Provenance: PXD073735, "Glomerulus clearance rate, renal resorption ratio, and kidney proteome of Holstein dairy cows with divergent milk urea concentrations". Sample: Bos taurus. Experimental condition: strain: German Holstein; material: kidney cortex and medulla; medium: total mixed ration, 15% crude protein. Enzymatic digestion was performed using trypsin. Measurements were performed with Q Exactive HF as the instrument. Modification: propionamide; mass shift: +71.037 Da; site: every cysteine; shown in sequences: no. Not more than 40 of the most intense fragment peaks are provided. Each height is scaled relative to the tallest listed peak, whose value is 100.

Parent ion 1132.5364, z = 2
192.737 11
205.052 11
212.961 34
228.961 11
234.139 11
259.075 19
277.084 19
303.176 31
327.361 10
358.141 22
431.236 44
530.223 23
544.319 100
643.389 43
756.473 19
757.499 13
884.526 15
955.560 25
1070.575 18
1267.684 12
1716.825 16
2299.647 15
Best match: EM(ox)VATQQEM(ox)NDAQLVLQQR, almost certain
Elemental formula: C91H154N28O35S2; Theoretical neutral mass: 2263.0573 Da; Precursor error: +0.4 ppm; Explained intensity: 76%; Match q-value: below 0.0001
Ion assignments: 259.08 = b(2)-H2O+ | 277.08 = b(2)+ | 303.18 = y(2)+ | 358.14 = b(3)-H2O+ | 431.24 = y(3)+ | 530.22 = b(5)-H2O+ | 544.32 = y(4)+ | 643.39 = y(5)+ | 756.47 = y(6)+ | 884.53 = y(7)+ | 955.56 = y(8)+ | 1070.58 = y(9)+ | 1716.83 = y(14)+